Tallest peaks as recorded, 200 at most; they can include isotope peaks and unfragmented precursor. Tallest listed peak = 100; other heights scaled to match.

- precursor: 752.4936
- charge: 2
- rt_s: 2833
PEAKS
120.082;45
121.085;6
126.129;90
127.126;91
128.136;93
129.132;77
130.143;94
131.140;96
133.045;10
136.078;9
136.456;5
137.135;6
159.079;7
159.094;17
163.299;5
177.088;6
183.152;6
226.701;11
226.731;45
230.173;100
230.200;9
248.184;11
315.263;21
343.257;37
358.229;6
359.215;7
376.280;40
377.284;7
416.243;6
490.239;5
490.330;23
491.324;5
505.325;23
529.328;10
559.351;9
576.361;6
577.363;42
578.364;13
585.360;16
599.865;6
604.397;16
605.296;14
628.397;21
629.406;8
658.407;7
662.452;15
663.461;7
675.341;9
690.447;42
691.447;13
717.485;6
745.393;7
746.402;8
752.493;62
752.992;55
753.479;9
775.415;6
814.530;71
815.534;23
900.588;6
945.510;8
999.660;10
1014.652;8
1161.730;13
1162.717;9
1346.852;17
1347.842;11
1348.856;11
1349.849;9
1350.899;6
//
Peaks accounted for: 120.08 F immonium, 121.09 F immonium M+1, 126.13 tag reporter, 127.13 tag reporter, 128.14 tag reporter, 129.13 tag reporter, 130.14 tag reporter, 131.14 tag reporter, 230.17 intact tag, 315.26 a1, 343.26 b1, 376.28 y1, 377.28 y1 M+1, 490.33 b2, 491.32 b2 M+1, 505.33 y2, 559.35 b3-H2O, 577.36 b3, 578.36 b3 M+1, 604.40 y3, 662.45 a4, 663.46 a4 M+1, 690.45 b4, 691.45 b4 M+1, 717.49 y4, 752.49 prec++, 752.99 prec++ M+1, 814.53 y5, 815.53 y5 M+1, 900.59 b6, 999.66 b7, 1014.65 y7, 1161.73 y8, 1162.72 y8 M+1
What it could be:
1. [TMT6plex]-LFSLPLVEK[TMT6plex] | confident, 99%
Chemical formula: C67[13C]8H124N12[15N]2O17; Calculated monoisotopic mass: 1502.9478 Da; Explained intensity: 78%; Bonds covered: 8 of 8; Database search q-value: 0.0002; Organism: Arabidopsis thaliana

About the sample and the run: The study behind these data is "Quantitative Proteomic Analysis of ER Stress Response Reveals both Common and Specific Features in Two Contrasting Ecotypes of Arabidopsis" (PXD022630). The sample was taken from Arabidopsis thaliana. The study compares the proteome response to endoplasmic reticulum stress, induced by tunicamycin, in seedlings of two Arabidopsis ecotypes (Col and Ler) differing in stress sensitivity, with a bzip28 bzip60 double mutant in the Col background as a further control. Untreated and treated seedlings were analysed in three biological replicates using TMT isobaric labelling, so each run holds a mix of conditions. Sample conditions: material: whole seedlings. Cleaved with trypsin. Run on Q Exactive, fragmented with HCD.